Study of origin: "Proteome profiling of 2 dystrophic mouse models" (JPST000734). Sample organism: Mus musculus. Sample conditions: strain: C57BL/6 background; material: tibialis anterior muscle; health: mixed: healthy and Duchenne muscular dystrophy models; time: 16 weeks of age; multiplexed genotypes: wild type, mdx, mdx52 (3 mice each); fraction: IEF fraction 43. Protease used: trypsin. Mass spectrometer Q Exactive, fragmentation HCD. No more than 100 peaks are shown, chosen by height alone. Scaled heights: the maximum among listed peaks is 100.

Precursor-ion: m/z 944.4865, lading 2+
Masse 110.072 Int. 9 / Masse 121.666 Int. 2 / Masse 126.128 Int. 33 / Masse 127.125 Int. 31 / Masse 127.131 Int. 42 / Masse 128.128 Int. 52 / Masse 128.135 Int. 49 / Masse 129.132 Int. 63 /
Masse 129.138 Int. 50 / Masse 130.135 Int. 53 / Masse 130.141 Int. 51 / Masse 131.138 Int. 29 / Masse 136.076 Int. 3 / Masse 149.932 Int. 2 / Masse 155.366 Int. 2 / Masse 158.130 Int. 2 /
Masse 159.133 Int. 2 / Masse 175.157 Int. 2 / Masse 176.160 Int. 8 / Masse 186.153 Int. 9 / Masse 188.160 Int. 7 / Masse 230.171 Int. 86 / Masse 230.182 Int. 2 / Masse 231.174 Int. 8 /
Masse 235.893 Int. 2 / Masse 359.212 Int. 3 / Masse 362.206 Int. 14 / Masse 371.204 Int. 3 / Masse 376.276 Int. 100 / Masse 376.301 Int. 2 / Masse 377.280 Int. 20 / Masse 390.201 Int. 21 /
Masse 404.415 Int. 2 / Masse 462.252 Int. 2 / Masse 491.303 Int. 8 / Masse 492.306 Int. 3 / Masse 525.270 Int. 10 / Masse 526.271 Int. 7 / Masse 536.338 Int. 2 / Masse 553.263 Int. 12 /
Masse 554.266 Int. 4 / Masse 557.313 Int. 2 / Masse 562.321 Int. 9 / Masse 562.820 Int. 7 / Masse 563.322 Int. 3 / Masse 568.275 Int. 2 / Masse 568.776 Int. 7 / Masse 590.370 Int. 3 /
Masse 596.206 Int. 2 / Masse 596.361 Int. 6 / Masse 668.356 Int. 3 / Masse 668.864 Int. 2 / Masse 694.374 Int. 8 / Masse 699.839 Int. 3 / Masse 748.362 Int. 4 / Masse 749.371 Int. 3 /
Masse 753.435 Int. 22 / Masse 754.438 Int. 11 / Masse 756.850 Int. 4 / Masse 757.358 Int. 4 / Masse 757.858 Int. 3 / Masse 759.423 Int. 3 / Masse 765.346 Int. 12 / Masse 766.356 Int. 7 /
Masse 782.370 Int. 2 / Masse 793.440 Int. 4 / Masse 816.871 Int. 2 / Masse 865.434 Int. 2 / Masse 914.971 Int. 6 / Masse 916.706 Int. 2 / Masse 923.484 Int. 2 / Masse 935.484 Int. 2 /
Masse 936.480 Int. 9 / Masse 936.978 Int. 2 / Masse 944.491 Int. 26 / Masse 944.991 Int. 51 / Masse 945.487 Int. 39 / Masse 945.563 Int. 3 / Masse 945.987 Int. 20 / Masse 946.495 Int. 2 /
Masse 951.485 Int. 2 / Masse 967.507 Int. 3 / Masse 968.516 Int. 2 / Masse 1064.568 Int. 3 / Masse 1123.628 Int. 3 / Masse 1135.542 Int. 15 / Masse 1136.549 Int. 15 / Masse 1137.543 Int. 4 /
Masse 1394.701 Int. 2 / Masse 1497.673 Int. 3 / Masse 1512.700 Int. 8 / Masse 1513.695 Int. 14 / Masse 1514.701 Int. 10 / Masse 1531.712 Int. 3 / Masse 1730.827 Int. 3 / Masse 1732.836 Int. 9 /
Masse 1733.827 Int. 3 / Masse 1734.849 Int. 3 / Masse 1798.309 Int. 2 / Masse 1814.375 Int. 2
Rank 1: (+229.16)-C(+57.02)YPDRVDYVDK(+229.16)
Estimated confidence: 99%
Formula: C78[13C]8H132N18[15N]2O25S | Cleavages seen: 7 of 10 | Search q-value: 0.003 | From protein: Vacuolar protein sorting-associated protein 35 (Vps35, Q9EQH3) | Species: Mus musculus | Order not shown by the fragments: P3-D4, R5-D7
Peaks accounted for: 376.276 (y1) | 230.171 (intact tag) | 129.132 (tag reporter) | 130.135 (tag reporter) | 128.128 (tag reporter) | 130.141 (tag reporter) | 944.991 (parent(2+) iso1) | 129.138 (tag reporter) | 128.135 (tag reporter) | 127.131 (tag reporter) | 945.487 (parent(2+) iso2) | 126.128 (tag reporter) | 127.125 (tag reporter) | 131.138 (tag reporter) | 944.491 (parent(2+)) | 753.435 (y4) | 390.201 (b1) | 377.280 (y1 iso1) | 945.987 (parent(2+) iso3) | 1135.542 (b7) | 1136.549 (b7 iso1) | 362.206 (a1) | 553.263 (b2) | 765.346 (b4) | 754.438 (y4 iso1) | 525.270 (a2) | 562.321 (y7(2+)) | 231.174 (intact tag iso1) | 491.303 (y2) | 1512.700 (b10) | 766.356 (b4 iso1) | 562.820 (y7(2+) iso1) | 526.271 (a2 iso1) | 1137.543 (b7 iso2) | 554.266 (b2 iso1) | 756.850 (b10(2+)) | 757.358 (b10(2+) iso1) | 590.370 (y3) | 757.858 (b10(2+) iso2) | 1123.628 (y7) | 371.204 (internal DRV) | 563.322 (y7(2+) iso2) | 136.076 (imm(Y)) | 492.306 (y2 iso1) | 668.356 (y9(2+)) | 935.484 (parent-18(2+)) | 568.275 (b7(2+))